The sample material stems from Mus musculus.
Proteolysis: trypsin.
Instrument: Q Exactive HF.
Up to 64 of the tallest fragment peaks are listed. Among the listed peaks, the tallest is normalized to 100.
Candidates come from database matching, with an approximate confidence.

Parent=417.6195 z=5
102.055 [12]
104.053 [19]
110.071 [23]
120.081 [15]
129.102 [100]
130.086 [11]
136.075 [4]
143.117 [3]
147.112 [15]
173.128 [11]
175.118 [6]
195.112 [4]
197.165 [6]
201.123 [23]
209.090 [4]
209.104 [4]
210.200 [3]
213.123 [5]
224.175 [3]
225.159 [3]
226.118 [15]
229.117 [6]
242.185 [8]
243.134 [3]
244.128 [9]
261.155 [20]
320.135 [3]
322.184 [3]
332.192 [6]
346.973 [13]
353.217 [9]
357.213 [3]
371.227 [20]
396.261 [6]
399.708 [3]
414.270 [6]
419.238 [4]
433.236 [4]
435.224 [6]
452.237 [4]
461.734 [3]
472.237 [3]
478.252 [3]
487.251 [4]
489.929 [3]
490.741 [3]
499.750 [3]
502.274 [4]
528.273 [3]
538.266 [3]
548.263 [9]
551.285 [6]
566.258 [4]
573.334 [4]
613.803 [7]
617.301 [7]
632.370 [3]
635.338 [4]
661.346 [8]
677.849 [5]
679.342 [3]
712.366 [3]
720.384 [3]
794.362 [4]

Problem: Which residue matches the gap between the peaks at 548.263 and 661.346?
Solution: Subtraction gives 113.083, which matches the residue mass of leucine or isoleucine (L/I) (113.084).

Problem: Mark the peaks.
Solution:
y1 +K 147.112
y2 +N 261.155
y3 +A 332.192
y4 +T 433.236
y5 +D 548.263
y6 +I 661.346
y7^2+ +H 399.708
y8^2+ +A 435.224
y9^2+ +E 499.750
y11^2+ +DL 613.803
y12^2+ +K 677.849
y12^3+ 452.237
y13^3+ +L 489.929
y14^3+ +D 528.273
b2 +KL 242.185
b3 +E 371.227
b4 +M 502.274
b5 +D 617.301
b8^2+ +LKD 487.251
b12^2+ 712.366
b14^3+ +ID 551.285
y1-H2O 129.102
y1-NH3 130.086
y2-NH3 244.128
y9-H2O^2+ 490.741
b2-H2O 224.175
b2-NH3 225.159
b3-H2O 353.217
b8-H2O^2+ 478.252
int. DL-CO 201.123
int. AH 209.104
int. DL 229.117
int. LE 243.134
int. AHI 322.184
int. DLK 357.213
int. DLKD 472.237
immonium E 102.055
immonium M 104.053
immonium H 110.071

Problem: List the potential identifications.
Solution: KLEMDLKDLEAHIDTANK
Confidence: 99%
Other possibilities: none in contention

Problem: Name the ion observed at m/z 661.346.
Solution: m/z 661.346 is assigned as y6, that is, the last 6 residues (IDTANK), charge 1+.

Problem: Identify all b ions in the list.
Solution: b2, b3, b4, b5, b8, b12 and b14.

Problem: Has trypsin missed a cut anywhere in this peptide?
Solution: 2 (after K1 and K7).